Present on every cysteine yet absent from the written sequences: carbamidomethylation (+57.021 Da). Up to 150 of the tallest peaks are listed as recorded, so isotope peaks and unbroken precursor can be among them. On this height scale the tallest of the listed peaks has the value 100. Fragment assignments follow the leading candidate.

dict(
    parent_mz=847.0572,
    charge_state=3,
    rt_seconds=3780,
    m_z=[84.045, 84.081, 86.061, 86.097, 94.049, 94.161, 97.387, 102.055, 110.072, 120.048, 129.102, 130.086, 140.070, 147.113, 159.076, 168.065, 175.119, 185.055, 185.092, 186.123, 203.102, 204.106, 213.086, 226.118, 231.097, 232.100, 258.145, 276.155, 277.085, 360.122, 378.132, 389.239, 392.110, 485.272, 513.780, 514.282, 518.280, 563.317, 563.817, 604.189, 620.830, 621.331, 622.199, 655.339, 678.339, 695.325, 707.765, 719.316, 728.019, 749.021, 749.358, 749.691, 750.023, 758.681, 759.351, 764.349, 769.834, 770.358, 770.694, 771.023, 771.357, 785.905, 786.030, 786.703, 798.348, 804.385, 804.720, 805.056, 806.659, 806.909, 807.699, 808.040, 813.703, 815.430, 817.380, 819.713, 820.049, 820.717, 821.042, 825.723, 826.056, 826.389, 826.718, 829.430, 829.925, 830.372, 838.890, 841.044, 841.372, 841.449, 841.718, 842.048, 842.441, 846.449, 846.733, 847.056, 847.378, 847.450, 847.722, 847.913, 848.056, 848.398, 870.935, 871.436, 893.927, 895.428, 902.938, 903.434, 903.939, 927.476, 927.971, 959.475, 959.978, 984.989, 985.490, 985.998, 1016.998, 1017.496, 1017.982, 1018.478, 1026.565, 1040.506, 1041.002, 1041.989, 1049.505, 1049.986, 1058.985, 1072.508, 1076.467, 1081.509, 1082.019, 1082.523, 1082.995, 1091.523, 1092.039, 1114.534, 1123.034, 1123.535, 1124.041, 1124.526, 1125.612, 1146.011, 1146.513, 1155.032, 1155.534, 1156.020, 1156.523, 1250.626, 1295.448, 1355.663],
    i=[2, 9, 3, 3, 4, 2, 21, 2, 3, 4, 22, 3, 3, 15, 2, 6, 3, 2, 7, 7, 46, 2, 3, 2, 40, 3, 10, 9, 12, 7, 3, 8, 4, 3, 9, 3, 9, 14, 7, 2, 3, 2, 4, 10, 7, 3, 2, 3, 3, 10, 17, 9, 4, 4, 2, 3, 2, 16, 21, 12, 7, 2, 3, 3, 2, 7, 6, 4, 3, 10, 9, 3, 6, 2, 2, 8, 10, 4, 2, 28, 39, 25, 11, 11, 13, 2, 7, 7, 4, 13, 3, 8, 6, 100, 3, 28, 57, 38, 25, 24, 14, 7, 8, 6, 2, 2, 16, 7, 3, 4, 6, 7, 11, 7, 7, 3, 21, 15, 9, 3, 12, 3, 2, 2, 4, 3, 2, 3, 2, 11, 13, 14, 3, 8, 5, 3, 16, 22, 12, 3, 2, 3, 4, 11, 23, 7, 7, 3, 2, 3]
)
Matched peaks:
- y1+, 147.11
- y2+, 276.16
- y3+, 389.24
- y4+, 518.28
- y5+, 655.34
- y7+, 841.45
- y8++, 485.27
- y9+, 1026.57
- y9++, 513.78
- y10+, 1125.61
- y10++, 563.32
- y11++, 620.83
- y12+, 1355.66
- y12++, 678.34
- y14++, 785.91
- y15++, 829.43
- y16++, 902.94
- y17++, 959.48
- y18++, 1017.00
- y19++, 1081.51
- y20++, 1155.03
- y20+++, 770.36
- b2+, 231.10
- b3+, 378.13
- b5+, 622.20
- b12++, 707.77
- y1-H2O+, 129.10
- y1-NH3+, 130.09
- y2-H2O+, 258.15
- y16-CH4SO++, 870.94
- y16-H2O++, 893.93
- y17-CH4SO++, 927.48
- y18-CH4SO++, 984.99
- y19-H2O++, 1072.51
- y20-CH4SO++, 1123.03
- y20-H2O++, 1146.01
- b2-H2O+, 213.09
- b3-H2O+, 360.12
- b5-H2O+, 604.19
- a2+, 203.10
- p-CH4SO+++, 825.72
- p-H2O+++, 841.04
- p+++, 847.06
- internal GK, 186.12
- internal EM(+15.99), 277.09
- internal M(+15.99)ED, 392.11
- immonium E-H2O, 84.05
- immonium K-NH3, 84.08
- immonium L/I, 86.10
- immonium E, 102.06
- immonium H, 110.07
- a2+ 13C, 204.11
- b2+ 13C, 232.10
- y9++ 13C, 514.28
- y10++ 13C, 563.82
- y11++ 13C, 621.33
- y20+++ 13C, 770.69
- y20+++ 13C2, 771.02
- y20+++ 13C3, 771.36
- p-CH4SO+++ 13C, 826.06
- p-CH4SO+++ 13C2, 826.39
- p-CH4SO+++ 13C3, 826.72
- y15++ 13C, 829.93
- p-H2O+++ 13C, 841.37
- y16-CH4SO++ 13C, 871.44
- y16++ 13C, 903.43
- y16++ 13C2, 903.94
- y17-CH4SO++ 13C, 927.97
- y17++ 13C, 959.98
- y18-CH4SO++ 13C, 985.49
- y18-CH4SO++ 13C2, 986.00
- y18++ 13C, 1017.50
- y19++ 13C, 1082.02
- y19++ 13C2, 1082.52
- y20-CH4SO++ 13C, 1123.54
- y20-CH4SO++ 13C2, 1124.04
- y20-H2O++ 13C, 1146.51
- y20++ 13C, 1155.53
Top candidate: TEM(+15.99)EDLM(+15.99)SSKDDVGKSVHELEK
Est. probability: 99%
Modifications: oxidation on M3 and oxidation on M7 | Formula: C103H171N27O43S2 | Precursor error: +1.3 ppm | Explained intensity: 58% | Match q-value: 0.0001 | Species: Homo sapiens | Measured neutral mass: 2538.150 Da | Stretches of unproven order: T1-E2, S9-K10, S16-V17

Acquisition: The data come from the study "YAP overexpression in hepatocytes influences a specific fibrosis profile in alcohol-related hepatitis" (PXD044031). Material from Homo sapiens was analysed. Sample conditions: material: liver tissue; extract: insoluble fraction (RIPA pellet re-extraction). Cleaved with trypsin. Precursors were fragmented using HCD; instrument: Q Exactive Plus.